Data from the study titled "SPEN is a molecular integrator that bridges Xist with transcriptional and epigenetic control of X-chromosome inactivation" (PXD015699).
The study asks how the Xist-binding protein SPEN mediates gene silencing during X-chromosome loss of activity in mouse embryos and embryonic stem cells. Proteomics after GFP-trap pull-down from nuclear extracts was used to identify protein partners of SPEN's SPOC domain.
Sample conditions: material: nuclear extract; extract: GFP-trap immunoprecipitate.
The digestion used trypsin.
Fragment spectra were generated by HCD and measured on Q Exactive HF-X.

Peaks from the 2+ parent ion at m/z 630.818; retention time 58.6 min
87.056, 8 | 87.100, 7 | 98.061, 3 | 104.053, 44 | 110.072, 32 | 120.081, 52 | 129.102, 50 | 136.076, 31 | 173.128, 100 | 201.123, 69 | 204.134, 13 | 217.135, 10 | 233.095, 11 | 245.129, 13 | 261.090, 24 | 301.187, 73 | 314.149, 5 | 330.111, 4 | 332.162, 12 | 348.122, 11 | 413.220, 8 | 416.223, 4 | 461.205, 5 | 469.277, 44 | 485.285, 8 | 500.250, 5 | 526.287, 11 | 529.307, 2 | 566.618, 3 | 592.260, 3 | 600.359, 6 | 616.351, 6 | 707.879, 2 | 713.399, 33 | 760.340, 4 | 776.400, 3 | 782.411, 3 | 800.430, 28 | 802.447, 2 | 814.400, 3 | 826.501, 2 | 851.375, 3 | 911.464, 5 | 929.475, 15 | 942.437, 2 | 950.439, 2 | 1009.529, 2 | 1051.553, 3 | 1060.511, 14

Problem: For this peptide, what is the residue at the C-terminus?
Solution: K, that is, lysine.

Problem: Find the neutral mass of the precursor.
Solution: 1259.621 Da, found by subtracting 1.00728 from the m/z and multiplying the difference by 2.

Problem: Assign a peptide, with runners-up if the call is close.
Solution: SLMESPFPAPGK [99%]

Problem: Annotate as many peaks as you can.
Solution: 104.053 = Imm-M, 120.081 = Imm-F, 129.102 = y1-H2O, 173.128 = a2, 201.123 = b2, 204.134 = y2, 217.135 = internal LM-CO, 233.095 = internal ME-CO, 245.129 = internal LM, 261.090 = internal ME, 301.187 = y3, 330.111 = internal MES-H2O, 332.162 = b3, 348.122 = internal MES, 413.220 = internal PFPA, 461.205 = b4, 469.277 = y5, 616.351 = y6, 713.399 = y7, 800.430 = y8, 911.464 = y9-H2O, 929.475 = y9, 942.437 = b9-H2O, 1060.511 = y10

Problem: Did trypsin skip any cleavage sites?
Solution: No, none.